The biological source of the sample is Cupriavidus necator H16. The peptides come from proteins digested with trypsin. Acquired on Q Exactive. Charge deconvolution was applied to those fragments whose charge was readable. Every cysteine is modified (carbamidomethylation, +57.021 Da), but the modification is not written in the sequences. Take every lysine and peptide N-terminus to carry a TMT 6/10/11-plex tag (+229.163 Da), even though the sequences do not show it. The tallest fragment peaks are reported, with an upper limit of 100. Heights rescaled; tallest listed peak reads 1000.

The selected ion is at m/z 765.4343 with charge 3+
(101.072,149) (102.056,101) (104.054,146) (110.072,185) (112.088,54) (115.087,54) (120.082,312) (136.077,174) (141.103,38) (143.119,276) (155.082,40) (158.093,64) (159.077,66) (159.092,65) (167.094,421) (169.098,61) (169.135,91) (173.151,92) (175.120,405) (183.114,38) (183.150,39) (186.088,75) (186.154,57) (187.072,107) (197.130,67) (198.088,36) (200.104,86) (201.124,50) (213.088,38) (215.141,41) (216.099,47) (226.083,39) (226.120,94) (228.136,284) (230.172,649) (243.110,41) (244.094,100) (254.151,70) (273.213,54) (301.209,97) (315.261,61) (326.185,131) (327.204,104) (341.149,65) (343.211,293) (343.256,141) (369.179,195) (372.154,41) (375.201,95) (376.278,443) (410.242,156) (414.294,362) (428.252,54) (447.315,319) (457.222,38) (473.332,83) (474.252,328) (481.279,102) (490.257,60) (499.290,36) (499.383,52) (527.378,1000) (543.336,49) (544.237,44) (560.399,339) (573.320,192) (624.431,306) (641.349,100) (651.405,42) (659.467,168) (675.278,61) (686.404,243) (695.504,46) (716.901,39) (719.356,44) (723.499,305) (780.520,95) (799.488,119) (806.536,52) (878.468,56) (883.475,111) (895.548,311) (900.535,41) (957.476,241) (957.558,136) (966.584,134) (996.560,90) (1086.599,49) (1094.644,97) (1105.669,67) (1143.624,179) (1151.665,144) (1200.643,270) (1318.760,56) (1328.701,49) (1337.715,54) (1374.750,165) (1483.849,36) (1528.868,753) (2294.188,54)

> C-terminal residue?
Arginine, symbol R.

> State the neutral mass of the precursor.
Mass (neutral) 2293.281 Da, computed as (m/z − 1.00728) × 3.

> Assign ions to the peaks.
101.072 -> Imm-Q, 102.056 -> Imm-E, 104.054 -> Imm-M, 112.088 -> Imm-R-NH3, 158.093 -> y1-NH3, 175.120 -> y1, 230.172 -> intact tag, 243.110 -> internal QGG, 244.094 -> internal GDA, 254.151 -> internal PVG, 315.261 -> a1, 326.185 -> y3-NH3, 343.211 -> y3, 343.256 -> b1, 369.179 -> internal PVGD, 372.154 -> internal GDAQ, 414.294 -> b2, 457.222 -> y4-NH3, 474.252 -> y4, 499.383 -> a3, 527.378 -> b3, 573.320 -> y5, 624.431 -> b4, 686.404 -> y6, 695.504 -> a5, 723.499 -> b5, 780.520 -> b6, 799.488 -> y7, 895.548 -> b7, 900.535 -> y8, 957.558 -> y9, 966.584 -> b8, 1086.599 -> y10, 1094.644 -> b9, 1143.624 -> y11, 1151.665 -> b10, 1200.643 -> y12, 1328.701 -> y13

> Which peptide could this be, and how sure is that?
IALPVGDAQGGEGTLLVMPAR
Conf.: fairly confident, 90%
Also possible: none in contention

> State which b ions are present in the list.
b1, b2, b3, b4, b5, b6, b7, b8, b9 and b10.

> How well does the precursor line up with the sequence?
m/z calculated: 765.4295. Resulting error: +6.3 ppm.